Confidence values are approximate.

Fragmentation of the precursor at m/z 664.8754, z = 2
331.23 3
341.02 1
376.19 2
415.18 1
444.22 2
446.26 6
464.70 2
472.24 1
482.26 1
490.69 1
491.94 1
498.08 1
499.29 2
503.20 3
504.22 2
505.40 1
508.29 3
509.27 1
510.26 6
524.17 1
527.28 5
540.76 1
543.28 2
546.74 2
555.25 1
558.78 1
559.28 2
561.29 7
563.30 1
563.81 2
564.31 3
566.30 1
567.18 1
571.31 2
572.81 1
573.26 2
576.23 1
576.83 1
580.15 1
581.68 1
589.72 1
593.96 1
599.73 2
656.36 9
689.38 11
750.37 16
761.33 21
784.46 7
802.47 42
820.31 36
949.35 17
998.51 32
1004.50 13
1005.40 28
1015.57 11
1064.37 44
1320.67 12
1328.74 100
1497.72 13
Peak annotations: 331.23 (y3) | 446.26 (y4) | 561.29 (y5) | 689.38 (y6) | 802.47 (y7) | 1015.57 (y9) | 508.29 (y9^2) | 572.81 (y10^2) | 527.28 (b5) | 998.51 (b9) | 543.28 (y5-H2O) | 784.46 (y7-H2O) | 499.29 (y9-H2O^2) | 563.81 (y10-H2O^2) | 509.27 (b5-H2O) | 510.26 (b5-NH3) | 656.36 (parent-NH3^2) | 1328.74 (parent) | 415.18 (DDLA internal) | 472.24 (LKDD internal) | 564.31 (y10-H2O^2 13C)
Proposed peptide: ALENVLKDDLAK
Match probability: 99%
Chemical formula: C58H101N15O20; Bonds covered: 7 of 11; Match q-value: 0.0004; Source protein: Triosephosphate isomerase (tpi, Q181T6); Position in protein: 149-160; Protein's organism: Clostridioides difficile; Neutral mass: 1327.736 Da

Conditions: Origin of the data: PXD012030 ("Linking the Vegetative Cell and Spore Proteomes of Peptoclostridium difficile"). Sampled organism(s): Clostridioides difficile 630. Recorded for this sample: strain: 630; method: 15N metabolic labelling; ZIC-HILIC fractionation; nanoLC FT-ICR MS/MS. The sample was digested using trypsin.